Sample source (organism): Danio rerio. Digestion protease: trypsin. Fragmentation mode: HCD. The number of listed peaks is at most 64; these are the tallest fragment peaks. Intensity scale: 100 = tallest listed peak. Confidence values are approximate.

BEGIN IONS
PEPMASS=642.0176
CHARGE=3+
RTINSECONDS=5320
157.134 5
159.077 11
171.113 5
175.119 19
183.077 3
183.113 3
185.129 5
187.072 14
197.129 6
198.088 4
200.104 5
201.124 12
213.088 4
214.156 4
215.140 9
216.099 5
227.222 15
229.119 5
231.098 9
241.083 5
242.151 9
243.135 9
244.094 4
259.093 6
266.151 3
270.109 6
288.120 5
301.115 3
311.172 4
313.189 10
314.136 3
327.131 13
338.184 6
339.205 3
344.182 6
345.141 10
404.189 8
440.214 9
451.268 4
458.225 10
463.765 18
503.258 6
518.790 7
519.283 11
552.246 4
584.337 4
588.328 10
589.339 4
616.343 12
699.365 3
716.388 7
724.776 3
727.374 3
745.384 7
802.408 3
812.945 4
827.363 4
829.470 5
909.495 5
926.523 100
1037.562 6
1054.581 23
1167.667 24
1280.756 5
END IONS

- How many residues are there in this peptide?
  17 residues long.

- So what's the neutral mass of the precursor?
  It is 1923.031 Da, since (m/z − 1.00728) × 3 gives that value.

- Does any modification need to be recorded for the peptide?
  No modification to report.

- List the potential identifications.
  ADLGGTEILQPLQHIYR
Estimated confidence: very strong

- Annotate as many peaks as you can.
  175.119: y1
338.184: y2
451.268: y3
588.328: y4
716.388: y5
829.470: y6
926.523: y7
463.765: y7^2
1054.581: y8
1167.667: y9
584.337: y9^2
1280.756: y10
812.945: y14^2
187.072: b2
699.365: y5-NH3
909.495: y7-NH3
1037.562: y8-NH3
519.283: y8-NH3^2
159.077: a2
171.113: int(LG)
198.088: int(GGT-H2O)
201.124: int(DL-CO)
213.088: int(TE-H2O)
214.156: int(LQ-CO)
215.140: int(EI-CO)
216.099: int(GGT)
229.119: int(DL)
231.098: int(TE)
242.151: int(LQ)
243.135: int(EI)
270.109: int(GTE-H2O)
288.120: int(GTE)
339.205: int(LQP)
344.182: int(TEI)
345.141: int(GGTE)